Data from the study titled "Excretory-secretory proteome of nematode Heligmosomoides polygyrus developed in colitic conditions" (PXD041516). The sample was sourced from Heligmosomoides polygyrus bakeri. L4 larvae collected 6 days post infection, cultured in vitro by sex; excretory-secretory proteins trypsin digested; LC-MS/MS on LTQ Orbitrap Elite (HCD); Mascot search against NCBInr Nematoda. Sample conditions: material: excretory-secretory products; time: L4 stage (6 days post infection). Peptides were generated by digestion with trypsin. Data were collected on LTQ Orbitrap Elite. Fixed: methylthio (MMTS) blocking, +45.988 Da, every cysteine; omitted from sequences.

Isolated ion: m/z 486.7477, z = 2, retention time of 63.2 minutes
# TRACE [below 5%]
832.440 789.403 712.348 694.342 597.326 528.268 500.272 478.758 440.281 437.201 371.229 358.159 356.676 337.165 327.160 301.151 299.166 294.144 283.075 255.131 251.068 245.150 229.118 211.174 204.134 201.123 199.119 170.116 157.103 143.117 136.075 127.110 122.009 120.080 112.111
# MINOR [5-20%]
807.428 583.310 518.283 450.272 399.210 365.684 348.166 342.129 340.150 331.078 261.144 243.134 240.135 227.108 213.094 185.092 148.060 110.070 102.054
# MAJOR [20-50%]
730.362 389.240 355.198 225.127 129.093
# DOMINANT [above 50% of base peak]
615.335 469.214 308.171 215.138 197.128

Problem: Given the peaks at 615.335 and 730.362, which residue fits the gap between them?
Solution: Measured gap 115.027 versus residue mass 115.027: a match to aspartate (D).

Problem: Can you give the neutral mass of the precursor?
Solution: Neutral mass: 971.481 Da; formula: (m/z − 1.00728) × 2.

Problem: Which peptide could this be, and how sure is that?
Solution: EIDPEKLE
Estimated confidence: almost certain, 99%

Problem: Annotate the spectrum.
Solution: a1 (102.054), y1 (148.060), internal-ID-CO (201.123), a2 (215.138), internal-ID (229.118), b2 (243.134), y2 (261.144), y5-H2O++ (299.166), y5++ (308.171), b3-H2O (340.150), internal-DPE (342.129), b6-NH3++ (348.166), internal-PEK (355.198), b6++ (356.676), b3 (358.159), y6++ (365.684), y3-H2O (371.229), y3 (389.240), b4-H2O (437.201), y4-H2O (500.272), y4 (518.283), y5-H2O (597.326), y5 (615.335), b6-H2O (694.342), b6 (712.348), y6 (730.362), b7-H2O (807.428)

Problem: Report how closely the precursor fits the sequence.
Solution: Calculation gives m/z 486.7478, hence an error of -0.3 ppm.